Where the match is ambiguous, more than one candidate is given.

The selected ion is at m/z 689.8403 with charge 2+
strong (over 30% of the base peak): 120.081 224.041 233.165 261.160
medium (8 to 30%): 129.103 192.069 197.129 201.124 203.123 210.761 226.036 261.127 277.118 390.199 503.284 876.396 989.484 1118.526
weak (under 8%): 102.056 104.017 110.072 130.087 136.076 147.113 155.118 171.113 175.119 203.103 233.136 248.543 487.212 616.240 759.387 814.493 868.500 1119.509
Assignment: LFEIDEELNEK
P(correct): 99%
Modified residues: none; Formula: C61H95N13O23; Precursor error: -0.2 ppm; Intensity explained: 51%; Cleavages seen: 6 of 10; Source protein: Polyribonucleotide nucleotidyltransferase (pnp, P50849); Organism: Bacillus subtilis; Neutral mass: 1377.666 Da
Fragment annotation:
102.056,E immonium
120.081,F immonium
129.103,y1-H2O
130.087,y1-NH3
147.113,y1
233.165,a2
261.160,b2
277.118,int. FE
390.199,b3
503.284,b4
876.396,b7
989.484,b8
1118.526,y9

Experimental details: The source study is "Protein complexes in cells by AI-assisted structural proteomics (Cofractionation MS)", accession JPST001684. organism=Bacillus subtilis subsp. subtilis str. 168. Sample details: strain: 168. The digest was prepared with trypsin. Mass spectrometer used: Q Exactive.